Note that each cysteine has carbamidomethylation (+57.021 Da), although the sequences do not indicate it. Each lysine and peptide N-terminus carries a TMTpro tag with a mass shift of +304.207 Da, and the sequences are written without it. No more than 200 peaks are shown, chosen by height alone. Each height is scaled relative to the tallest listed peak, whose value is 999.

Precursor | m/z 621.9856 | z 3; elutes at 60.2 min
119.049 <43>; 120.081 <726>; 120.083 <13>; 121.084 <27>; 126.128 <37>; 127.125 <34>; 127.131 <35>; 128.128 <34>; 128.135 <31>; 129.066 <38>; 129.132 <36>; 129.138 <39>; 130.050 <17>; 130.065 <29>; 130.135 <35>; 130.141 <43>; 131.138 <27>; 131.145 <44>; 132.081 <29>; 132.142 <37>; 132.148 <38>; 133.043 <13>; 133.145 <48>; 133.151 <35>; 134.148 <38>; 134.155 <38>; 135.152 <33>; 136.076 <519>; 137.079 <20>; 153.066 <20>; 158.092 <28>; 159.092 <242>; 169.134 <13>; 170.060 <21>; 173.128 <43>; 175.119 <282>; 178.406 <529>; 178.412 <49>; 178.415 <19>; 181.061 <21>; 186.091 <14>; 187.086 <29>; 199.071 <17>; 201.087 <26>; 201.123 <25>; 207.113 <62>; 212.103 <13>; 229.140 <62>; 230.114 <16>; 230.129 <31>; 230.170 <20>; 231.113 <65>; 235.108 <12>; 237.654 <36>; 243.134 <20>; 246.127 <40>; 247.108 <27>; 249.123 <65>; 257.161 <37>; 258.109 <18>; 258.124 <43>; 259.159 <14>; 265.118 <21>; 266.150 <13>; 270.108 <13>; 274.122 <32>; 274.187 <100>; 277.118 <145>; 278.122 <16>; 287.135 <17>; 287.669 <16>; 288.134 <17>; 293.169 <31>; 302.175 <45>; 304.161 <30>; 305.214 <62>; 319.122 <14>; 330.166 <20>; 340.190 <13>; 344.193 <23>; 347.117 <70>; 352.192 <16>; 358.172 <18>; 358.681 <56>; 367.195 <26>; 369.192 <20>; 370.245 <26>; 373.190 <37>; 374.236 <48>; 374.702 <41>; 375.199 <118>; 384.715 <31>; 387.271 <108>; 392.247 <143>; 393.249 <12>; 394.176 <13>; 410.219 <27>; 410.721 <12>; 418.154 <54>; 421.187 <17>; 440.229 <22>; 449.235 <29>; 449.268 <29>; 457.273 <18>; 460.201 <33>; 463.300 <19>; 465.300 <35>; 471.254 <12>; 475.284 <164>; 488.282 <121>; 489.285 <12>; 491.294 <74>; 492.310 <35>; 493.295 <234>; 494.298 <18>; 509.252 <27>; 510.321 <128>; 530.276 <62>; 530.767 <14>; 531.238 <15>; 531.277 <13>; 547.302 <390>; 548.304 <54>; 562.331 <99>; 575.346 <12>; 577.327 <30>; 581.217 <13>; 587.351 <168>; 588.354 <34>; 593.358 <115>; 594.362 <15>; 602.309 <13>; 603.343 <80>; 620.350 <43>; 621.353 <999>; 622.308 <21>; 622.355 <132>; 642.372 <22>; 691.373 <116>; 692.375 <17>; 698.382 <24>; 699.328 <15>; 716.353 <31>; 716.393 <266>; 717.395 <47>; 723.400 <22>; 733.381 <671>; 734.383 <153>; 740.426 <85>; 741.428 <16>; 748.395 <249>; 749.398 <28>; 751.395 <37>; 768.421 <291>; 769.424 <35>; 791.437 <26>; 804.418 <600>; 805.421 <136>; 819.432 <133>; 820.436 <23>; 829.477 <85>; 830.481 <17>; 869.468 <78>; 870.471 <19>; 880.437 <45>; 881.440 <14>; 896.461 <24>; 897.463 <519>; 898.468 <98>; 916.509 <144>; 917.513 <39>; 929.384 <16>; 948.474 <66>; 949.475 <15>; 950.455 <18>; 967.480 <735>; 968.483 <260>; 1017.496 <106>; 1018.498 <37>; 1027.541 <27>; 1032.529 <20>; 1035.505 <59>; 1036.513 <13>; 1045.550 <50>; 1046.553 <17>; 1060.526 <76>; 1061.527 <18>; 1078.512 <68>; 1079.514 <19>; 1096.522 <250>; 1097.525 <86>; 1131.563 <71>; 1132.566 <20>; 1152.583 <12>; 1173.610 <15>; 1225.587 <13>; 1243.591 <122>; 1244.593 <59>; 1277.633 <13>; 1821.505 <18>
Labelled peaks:
120.081,immonium F
121.084,immonium F isotope
126.128,reporter
127.125,reporter
127.131,reporter
128.128,reporter
128.135,reporter
129.132,reporter
129.138,reporter
130.135,reporter
130.141,reporter
131.138,reporter
131.145,reporter
132.142,reporter
132.148,reporter
133.043,immonium C(cam)
133.145,reporter
133.151,reporter
134.148,reporter
134.155,reporter
135.152,reporter
136.076,immonium Y
137.079,immonium Y isotope
158.092,y1-NH3
159.092,immonium W
175.119,y1
207.113,internal-YA-CO
212.103,internal-TQ-H2O
230.114,internal-TQ
230.129,internal-AW-CO
235.108,internal-YA
246.127,internal-CL-CO
249.123,internal-FE-CO
257.161,y2-NH3
258.124,internal-AW
274.122,internal-CL
274.187,y2
277.118,internal-FE
278.122,internal-FE isotope
305.214,whole tag
319.122,internal-WC-CO
347.117,internal-WC
358.681,y5-NH3++
367.195,y5++
370.245,y3-NH3
373.190,internal-CLV
387.271,y3
392.247,b1
393.249,b1 isotope
418.154,internal-AWC
421.187,internal-YAW
460.201,internal-WCL
465.300,a2
475.284,b2-H2O
493.295,b2
494.298,b2 isotope
530.276,y4-NH3
531.238,internal-AWCL
531.277,y4-NH3 isotope
547.302,y4
548.304,y4 isotope
581.217,internal-YAWC
593.358,a3
594.362,a3 isotope
603.343,b3-H2O
716.353,y5-NH3
733.381,y5
734.383,y5 isotope
740.426,a4
741.428,a4 isotope
751.395,b4-NH3
768.421,b4
769.424,b4 isotope
804.418,y6
805.421,y6 isotope
869.468,a5
870.471,a5 isotope
880.437,b5-NH3
881.440,b5-NH3 isotope
897.463,b5
898.468,b5 isotope
950.455,y7-NH3
967.480,y7
968.483,y7 isotope
1032.529,a6
1060.526,b6
1061.527,b6 isotope
1078.512,y8-H2O
1079.514,y8-H2O isotope
1096.522,y8
1097.525,y8 isotope
1131.563,b7
1132.566,b7 isotope
1225.587,y9-H2O
1243.591,y9
1244.593,y9 isotope
Match: STQFEYAWCLVR, confident, 99%
Mods: only the fixed ones
Formula: C79[13C]7H127N19[15N]2O23S
Calculated monoisotopic mass: 1862.9310 Da
Mass error: +2.1 ppm
Organism: Homo sapiens
Likely co-fragmented peptide: WAEGAESLEVLAER, charge 3, m/z 622.00; its peaks: y2 304.161, y3 375.199, y4 488.282, b2 562.331, y5 587.351, b3 691.373, y6 716.393, b4 748.395, b5 819.432, y7 829.477, y8 916.509, b6 948.474, b7 1035.505, y9 1045.550, y11 1173.610, b9 1277.633

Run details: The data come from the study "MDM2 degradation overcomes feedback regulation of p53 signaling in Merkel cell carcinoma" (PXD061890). The sample comes from Homo sapiens. Proteolysis: trypsin. The instrument in this experiment was Orbitrap Fusion Lumos; ions were fragmented by HCD.